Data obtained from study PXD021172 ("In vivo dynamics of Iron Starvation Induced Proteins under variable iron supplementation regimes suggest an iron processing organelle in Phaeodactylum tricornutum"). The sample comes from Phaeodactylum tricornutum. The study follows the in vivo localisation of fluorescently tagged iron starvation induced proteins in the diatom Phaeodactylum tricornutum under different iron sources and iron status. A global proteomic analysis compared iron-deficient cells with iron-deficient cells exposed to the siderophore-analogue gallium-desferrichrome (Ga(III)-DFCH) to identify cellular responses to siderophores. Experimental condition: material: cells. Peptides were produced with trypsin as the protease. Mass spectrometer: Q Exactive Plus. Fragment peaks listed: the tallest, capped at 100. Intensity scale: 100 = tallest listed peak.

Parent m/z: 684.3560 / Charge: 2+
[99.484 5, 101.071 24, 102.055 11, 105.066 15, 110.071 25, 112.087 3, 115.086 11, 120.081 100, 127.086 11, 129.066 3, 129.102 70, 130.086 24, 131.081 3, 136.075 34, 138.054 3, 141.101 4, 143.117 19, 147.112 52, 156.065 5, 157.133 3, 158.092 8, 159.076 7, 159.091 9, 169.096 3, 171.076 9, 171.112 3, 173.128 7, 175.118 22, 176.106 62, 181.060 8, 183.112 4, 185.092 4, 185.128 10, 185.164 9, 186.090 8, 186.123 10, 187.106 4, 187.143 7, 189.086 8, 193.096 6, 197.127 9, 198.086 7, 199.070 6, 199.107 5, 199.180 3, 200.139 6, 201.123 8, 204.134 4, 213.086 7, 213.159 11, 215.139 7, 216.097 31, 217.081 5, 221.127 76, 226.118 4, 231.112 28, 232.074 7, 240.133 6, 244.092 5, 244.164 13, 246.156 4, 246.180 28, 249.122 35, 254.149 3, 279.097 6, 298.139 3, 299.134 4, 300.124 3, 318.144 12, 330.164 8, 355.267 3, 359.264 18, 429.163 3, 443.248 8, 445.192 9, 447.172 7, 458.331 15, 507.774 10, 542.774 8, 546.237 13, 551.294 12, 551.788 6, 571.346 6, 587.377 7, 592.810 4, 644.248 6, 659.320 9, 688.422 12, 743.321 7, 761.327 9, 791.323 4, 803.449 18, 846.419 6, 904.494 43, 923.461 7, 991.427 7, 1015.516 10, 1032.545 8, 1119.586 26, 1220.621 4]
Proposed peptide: FTSQTDTEVIVK
Match confidence: very high
Monoisotopic mass: 1366.6980 Da
Precursor error: -0.4 ppm
Explained intensity: 59%
Precursor neutral mass: 1366.697 Da
Ion assignments: Imm-Q at 101.071 | Imm-E at 102.055 | Imm-F at 120.081 | y1-H2O at 129.102 | y1-NH3 at 130.086 | y1 at 147.112 | int. TS-H2O at 171.076 | int. VI-CO at 185.164 | int. TS at 189.086 | int. SQ-H2O at 198.086 | int. TD-H2O at 199.070 | int. VI at 213.159 | int. SQ at 216.097 | int. TD at 217.081 | a2 at 221.127 | b2-H2O at 231.112 | y2 at 246.180 | b2 at 249.122 | b3-H2O at 318.144 | int. TEV at 330.164 | y3 at 359.264 | int. TEVI at 443.248 | int. DTEV at 445.192 | int. TDTE at 447.172 | y4 at 458.331 | y9-H2O(2+) at 507.774 | y10-H2O(2+) at 551.294 | y10-NH3(2+) at 551.788 | y5 at 587.377 | y6 at 688.422 | y7 at 803.449 | y8 at 904.494 | b9-H2O at 991.427 | y9 at 1032.545 | y10 at 1119.586 | y11 at 1220.621